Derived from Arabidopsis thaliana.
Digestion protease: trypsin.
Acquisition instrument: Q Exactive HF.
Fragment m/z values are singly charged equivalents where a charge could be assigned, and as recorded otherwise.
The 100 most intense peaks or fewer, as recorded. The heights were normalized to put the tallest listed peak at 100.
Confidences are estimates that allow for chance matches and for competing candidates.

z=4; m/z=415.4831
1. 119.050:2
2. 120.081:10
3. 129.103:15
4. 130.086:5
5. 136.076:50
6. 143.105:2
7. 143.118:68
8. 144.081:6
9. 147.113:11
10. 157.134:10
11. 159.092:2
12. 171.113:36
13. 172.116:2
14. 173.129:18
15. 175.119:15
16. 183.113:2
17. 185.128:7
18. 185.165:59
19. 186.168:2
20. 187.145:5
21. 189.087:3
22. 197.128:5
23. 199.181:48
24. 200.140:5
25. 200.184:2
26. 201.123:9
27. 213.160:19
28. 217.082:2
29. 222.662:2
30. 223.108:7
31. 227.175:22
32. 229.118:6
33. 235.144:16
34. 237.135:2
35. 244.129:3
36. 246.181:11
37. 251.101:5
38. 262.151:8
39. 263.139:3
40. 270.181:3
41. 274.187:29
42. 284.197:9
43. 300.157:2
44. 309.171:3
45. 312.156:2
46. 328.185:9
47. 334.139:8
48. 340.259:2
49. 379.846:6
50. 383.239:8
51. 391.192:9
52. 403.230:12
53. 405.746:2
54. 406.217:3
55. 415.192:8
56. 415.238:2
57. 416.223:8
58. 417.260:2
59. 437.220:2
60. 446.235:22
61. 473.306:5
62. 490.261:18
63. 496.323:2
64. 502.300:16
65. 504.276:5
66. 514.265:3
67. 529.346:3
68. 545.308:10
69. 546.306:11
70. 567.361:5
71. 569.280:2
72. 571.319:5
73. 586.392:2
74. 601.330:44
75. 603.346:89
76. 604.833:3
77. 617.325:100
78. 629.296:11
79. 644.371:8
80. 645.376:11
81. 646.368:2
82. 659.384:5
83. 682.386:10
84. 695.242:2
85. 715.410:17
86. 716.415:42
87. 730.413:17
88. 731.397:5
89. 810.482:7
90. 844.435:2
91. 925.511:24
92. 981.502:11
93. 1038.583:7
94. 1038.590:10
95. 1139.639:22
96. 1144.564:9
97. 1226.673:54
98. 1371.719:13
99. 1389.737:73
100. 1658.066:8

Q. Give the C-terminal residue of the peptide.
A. Lysine, written K.

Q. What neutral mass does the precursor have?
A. 1657.903 Da, i.e. (m/z − 1.00728) × 4.

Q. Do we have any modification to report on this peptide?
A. Nope.

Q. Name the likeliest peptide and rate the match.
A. VAVYSTIDKDALHVK
Posterior probability: 0.99

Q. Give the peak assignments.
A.
  147.113 y1
  246.181 y2
  383.239 y3
  496.323 y4
  567.361 y5
  682.386 y6
  810.482 y7
  405.746 y7++
  925.511 y8
  309.171 y8+++
  1038.590 y9
  1139.639 y10
  1226.673 y11
  1389.737 y12
  171.113 b2
  270.181 b3
  129.103 y1-H2O
  130.086 y1-NH3
  604.833 y11-H2O++
  1371.719 y12-H2O
  143.118 a2
  300.157 internal DAL
  136.076 imm Y
  172.116 b2 iso1

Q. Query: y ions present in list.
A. y1, y2, y3, y4, y5, y6, y7, y8, y9, y10, y11 and y12.